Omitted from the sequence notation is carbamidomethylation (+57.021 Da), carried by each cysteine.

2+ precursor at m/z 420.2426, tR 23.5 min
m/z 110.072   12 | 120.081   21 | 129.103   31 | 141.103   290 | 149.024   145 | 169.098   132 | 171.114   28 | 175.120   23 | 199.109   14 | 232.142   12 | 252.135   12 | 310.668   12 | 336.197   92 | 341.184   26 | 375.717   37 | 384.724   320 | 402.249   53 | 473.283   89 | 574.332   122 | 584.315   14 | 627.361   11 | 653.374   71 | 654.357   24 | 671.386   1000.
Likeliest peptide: APPTAAVGR
Match confidence: very strong
Formula: C36H62N12O11
Calculated mass: 838.4661 Da
Precursor mass error: +5.4 ppm
Explained intensity: 90%
Backbone bonds with an ion: 7 of 8
From protein: Protein-glutamine gamma-glutamyltransferase 5 (TGM5, O43548)
Protein positions: 106-114
Neutral mass: 838.471 Da
Fragment annotation:
a2 141.103
b2 169.098
internal AV 171.114
y1 175.120
internal PT 199.109
y2 232.142
y7(2+) 336.197
internal PTAA 341.184
y8-H2O(2+) 375.717
y8(2+) 384.724
y4 402.249
y5 473.283
y6 574.332
y7-H2O 653.374
y7-NH3 654.357
y7 671.386

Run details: The sample was taken from Homo sapiens. Frag. method: HCD.